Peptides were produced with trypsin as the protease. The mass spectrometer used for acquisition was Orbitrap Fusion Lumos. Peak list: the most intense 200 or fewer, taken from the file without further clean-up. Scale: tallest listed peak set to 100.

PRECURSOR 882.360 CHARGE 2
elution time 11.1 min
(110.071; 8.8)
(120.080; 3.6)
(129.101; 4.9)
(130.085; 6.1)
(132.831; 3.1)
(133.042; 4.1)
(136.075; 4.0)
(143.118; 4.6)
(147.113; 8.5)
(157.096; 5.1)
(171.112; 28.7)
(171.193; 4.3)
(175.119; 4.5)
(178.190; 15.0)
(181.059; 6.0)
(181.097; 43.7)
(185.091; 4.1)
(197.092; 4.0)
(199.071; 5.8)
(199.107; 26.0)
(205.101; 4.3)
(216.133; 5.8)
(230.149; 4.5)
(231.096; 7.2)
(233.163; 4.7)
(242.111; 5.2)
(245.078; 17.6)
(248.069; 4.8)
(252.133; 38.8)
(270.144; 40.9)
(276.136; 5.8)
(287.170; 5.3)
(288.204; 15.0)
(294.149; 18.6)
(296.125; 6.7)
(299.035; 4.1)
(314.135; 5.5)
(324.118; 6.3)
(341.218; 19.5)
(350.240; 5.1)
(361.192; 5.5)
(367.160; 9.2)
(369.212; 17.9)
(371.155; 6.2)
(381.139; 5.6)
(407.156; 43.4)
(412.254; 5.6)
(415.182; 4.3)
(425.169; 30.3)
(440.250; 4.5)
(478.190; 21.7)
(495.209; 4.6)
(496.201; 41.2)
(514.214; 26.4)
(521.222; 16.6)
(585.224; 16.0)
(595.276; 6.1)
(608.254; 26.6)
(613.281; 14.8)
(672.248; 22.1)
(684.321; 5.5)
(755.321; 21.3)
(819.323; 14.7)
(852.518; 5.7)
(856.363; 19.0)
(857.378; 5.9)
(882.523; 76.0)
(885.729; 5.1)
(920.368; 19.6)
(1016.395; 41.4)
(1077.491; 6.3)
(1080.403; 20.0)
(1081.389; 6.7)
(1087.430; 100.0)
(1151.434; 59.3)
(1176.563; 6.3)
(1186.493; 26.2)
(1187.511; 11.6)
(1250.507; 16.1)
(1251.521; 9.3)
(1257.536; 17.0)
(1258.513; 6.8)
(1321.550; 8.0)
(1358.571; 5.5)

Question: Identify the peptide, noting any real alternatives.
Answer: EDPTAVAC[+57.0215]TFSC[+57.0215]MM[+15.9949]K
Match probability: 95%

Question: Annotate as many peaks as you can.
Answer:
1151.434  y9
1016.395  y8-CH4SO
496.201  b5-H2O
270.144  internal PTA
252.133  internal PTA-H2O
425.169  b4-H2O
608.254  y5-CH4SO
514.214  b5
672.248  y5
755.321  y6-CH4SO
1080.403  y8
920.368  y7
294.149  y2
369.212  internal PTAV
245.078  b2
521.222  y4-CH4SO
1250.507  y10
585.224  y4
613.281  b6
819.323  y6
147.113  y1
1321.550  y11
324.118  b3-H2O
130.085  y1-NH3
595.276  b6-H2O
276.136  y2-H2O
314.135  a3
684.321  b7
361.192  y3-CH4SO
129.101  y1-H2O
230.149  y2-CH4SO
440.250  internal PTAVA
133.042  immonium C(cam)
120.080  immonium F

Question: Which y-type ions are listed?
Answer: y1, y2, y4, y5, y6, y7, y8, y9, y10 and y11.